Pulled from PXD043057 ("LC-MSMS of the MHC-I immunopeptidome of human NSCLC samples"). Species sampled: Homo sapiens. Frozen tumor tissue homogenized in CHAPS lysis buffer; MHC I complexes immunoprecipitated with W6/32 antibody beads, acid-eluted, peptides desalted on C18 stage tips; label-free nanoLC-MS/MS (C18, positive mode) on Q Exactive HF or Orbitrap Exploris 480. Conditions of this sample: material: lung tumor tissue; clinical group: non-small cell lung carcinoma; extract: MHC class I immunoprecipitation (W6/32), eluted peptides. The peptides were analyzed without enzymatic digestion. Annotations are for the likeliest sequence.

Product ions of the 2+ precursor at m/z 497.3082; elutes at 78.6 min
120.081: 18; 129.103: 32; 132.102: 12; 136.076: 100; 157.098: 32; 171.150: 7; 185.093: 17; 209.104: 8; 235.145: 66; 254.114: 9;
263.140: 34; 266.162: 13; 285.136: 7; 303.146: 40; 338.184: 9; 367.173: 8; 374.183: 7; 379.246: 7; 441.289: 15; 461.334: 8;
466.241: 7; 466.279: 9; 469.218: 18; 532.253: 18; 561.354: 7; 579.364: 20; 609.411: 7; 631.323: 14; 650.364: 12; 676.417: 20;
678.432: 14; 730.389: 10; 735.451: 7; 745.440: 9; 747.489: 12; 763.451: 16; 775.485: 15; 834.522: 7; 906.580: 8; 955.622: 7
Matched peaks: 132.102: y1 +L, 609.411: y5, 906.580: y8 +PSL, 185.093: b2 +SP, 650.364: b6, 763.451: b7 +L, 254.114: b3-18, 745.440: b7-18, 157.098: a2, 735.451: a7
Assignment: SPSLHKLVL
Chance of being right: 98%
Modified residues: none | Theoretical neutral mass: 992.6019 Da | Mass error: -0.0 ppm | Share of listed intensity explained: 19% | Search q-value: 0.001 | Protein: Elongation factor Ts, mitochondrial (TSFM, P43897) | Residues: 223-231 | Observed mass: 992.602 Da | Residues the ladder does not order: S3-L4, H5-K6